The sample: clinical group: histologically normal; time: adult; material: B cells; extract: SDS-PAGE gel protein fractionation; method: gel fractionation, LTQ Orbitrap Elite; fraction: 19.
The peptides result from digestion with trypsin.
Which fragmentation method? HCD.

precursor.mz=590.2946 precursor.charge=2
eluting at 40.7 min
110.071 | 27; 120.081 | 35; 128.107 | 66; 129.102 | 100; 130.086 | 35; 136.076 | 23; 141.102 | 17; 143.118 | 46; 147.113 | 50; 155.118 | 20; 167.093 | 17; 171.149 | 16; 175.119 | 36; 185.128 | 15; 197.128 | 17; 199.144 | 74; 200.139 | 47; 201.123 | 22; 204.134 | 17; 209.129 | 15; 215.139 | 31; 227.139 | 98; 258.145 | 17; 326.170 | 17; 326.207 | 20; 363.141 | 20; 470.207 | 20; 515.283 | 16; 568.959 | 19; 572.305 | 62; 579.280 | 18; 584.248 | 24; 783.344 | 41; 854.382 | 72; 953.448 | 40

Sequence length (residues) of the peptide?
10 residues long.

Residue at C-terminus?
It is lysine (K).

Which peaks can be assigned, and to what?
y1 +K (147.11); y3 +C[Carbamidomethyl]Y (470.21); y4 +N (584.25); y6 +AQ (783.34); y7 +A (854.38); y8 +V (953.45); b2 +[Acetyl]-IA (227.14); b3 +V (326.21); y1-H2O (129.10); y1-NH3 (130.09); b2-H2O (209.13); a1 (128.11); a2 (199.14); imm. Y (136.08)

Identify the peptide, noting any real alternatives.
[Acetyl]-IAVAAQNC[Carbamidomethyl]YK (99%)

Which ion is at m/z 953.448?
The ion y8 gives the peak at m/z 953.448; it corresponds to the last 8 residues (VAAQNCYK), charge 1+.

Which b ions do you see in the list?
b2 and b3.